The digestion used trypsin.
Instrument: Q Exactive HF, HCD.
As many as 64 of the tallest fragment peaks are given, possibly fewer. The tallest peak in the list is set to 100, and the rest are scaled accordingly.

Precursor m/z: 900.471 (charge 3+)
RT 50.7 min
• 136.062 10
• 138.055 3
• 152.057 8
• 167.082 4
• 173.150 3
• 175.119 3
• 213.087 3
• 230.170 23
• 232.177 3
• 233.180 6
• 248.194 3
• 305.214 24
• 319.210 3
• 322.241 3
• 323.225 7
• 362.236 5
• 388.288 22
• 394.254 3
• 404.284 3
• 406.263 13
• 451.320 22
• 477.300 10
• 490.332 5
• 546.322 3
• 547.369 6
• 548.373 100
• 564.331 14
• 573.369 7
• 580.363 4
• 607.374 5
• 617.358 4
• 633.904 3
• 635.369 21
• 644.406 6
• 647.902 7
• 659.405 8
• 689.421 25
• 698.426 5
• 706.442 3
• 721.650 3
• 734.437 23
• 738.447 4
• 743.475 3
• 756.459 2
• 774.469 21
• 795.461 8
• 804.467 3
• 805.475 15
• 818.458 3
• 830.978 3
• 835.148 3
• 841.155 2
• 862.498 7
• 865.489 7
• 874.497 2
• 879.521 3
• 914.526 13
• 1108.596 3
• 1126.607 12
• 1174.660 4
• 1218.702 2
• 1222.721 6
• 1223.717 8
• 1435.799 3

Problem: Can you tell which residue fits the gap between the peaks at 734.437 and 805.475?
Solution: The step is 71.038; alanine (A) has residue mass 71.037 and matches it.

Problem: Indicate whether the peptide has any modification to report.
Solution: Yes, the following: a TMTpro tag on the N-terminus, a TMTpro tag on K8, phosphorylation on T9, phosphorylation on S13 and a TMTpro tag on K17.

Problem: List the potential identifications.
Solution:
1. (+304.21)-TASAVAGK(+304.21)T(+79.97)PDAS(+79.97)PEPK(+304.21): very high, 99%

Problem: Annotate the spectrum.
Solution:
- 548.373: y2
- 689.421: b9-H3PO4^2
- 305.214: intact tag
- 734.437: b5
- 451.320: y1
- 635.369: b4
- 774.469: y4
- 805.475: b6
- 564.331: b3
- 406.263: b1
- 914.526: y6-H3PO4
- 1126.607: y8-H3PO4
- 477.300: b2
- 795.461: b11-H3PO4^2
- 659.405: y3-H2O
- 647.902: b8^2
- 862.498: b7
- 490.332: GK(+304.21) internal
- 607.374: a4
- 617.358: b4-H2O
- 546.322: b3-H2O
- 706.442: a5
- 830.978: b12-H3PO4^2
- 213.087: PD internal
- 756.459: y4-H2O